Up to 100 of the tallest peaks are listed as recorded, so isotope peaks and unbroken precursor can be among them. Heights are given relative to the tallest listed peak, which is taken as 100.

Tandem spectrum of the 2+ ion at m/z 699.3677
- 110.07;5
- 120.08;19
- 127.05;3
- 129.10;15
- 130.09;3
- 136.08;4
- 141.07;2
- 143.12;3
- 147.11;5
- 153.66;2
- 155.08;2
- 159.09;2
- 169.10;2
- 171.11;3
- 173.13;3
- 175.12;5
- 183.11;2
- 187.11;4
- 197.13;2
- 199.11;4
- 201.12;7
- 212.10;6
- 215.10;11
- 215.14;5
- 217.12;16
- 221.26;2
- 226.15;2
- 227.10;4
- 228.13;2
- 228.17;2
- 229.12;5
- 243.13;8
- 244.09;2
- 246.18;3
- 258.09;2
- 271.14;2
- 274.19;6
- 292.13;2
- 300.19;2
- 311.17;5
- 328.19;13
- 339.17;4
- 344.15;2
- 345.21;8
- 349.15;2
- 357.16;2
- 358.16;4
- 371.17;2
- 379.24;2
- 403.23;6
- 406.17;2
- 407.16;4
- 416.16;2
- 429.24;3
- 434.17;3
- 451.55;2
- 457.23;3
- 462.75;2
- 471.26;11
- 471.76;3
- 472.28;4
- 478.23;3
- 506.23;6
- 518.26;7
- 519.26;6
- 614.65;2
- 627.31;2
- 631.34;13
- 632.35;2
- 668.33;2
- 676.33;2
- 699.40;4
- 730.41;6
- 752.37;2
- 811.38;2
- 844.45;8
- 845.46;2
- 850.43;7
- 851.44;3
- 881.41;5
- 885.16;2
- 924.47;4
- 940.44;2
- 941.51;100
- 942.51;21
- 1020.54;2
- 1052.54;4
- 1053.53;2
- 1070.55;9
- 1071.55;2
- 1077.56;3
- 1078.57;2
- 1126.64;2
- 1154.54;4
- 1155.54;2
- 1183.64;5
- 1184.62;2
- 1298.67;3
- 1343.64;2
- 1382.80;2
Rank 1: VDLEPNVIDEVR, confident
Formula: C60H100N16O22
Explained intensity: 58%
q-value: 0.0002
Termini: one end was not made by the enzyme
Residues the ladder does not order: none
Fragment matches: 175.12 y_1, 187.11 a_2, 199.11 int EP-CO, 201.12 int DL-CO, 212.10 int PN, 215.10 b_2, 215.14 int LE-CO, 227.10 int EP, 229.12 int DL, 243.13 int LE, 274.19 y_2, 300.19 a_3, 311.17 int PNV, 328.19 b_3, 344.15 int DEV, 358.16 int DLE, 403.23 y_3, 429.24 a_4, 457.23 b_4, 462.75 y_8-NH3^2, 471.26 y_8^2, 471.76 y_8^2 13C, 518.26 y_4, 631.34 y_5, 632.35 y_5 13C, 668.33 b_6, 730.41 y_6, 844.45 y_7, 845.46 y_7 13C, 941.51 y_8, 942.51 y_8 13C, 1052.54 y_9-H2O, 1053.53 y_9-NH3, 1070.55 y_9, 1071.55 y_9 13C, 1183.64 y_10, 1298.67 y_11

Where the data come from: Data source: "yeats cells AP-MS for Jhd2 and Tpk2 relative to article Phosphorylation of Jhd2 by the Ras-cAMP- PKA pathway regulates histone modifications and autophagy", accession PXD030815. The sample was prepared from Saccharomyces cerevisiae. Proteins were cut into peptides with trypsin. MS2 spectra: HCD, acquired on Q Exactive HF.